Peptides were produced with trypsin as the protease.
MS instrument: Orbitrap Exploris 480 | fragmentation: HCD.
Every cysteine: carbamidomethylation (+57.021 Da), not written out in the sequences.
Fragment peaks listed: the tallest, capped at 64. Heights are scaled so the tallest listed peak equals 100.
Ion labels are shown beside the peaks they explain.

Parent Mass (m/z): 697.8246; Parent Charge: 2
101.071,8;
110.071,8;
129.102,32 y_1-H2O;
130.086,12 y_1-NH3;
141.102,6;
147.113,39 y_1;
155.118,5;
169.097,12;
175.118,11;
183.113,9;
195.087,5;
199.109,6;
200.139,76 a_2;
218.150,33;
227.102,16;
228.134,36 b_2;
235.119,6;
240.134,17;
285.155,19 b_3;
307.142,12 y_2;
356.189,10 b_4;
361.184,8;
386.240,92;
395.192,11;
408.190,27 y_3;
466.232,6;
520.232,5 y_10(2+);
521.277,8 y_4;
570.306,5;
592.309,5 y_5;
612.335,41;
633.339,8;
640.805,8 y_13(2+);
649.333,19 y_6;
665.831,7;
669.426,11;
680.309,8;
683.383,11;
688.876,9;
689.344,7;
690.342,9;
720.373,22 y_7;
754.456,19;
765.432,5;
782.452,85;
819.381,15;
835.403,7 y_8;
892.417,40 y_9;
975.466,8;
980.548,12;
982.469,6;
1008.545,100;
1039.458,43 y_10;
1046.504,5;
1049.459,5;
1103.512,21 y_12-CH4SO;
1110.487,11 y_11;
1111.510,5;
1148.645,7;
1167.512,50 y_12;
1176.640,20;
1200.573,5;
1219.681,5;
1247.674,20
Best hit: NLGAM[Oxidation]GDAGAITCK, near certain
Chemical formula: C55H95N17O21S2
Monoisotopic mass: 1393.6330 Da
Error: +1.2 ppm
Explained intensity: 42%
Backbone bonds with an ion: 13 of 13
Order not fixed by the main ion series: none
Another precursor seems to contribute: RLNGELVPEPAAK, charge 2, m/z 697.39; its peaks: 218.150 y_2, 386.240 y_4, 612.335 y_6, 683.383 b_6, 782.452 b_7, 1008.545 b_9, 1176.640 b_11, 1247.674 b_12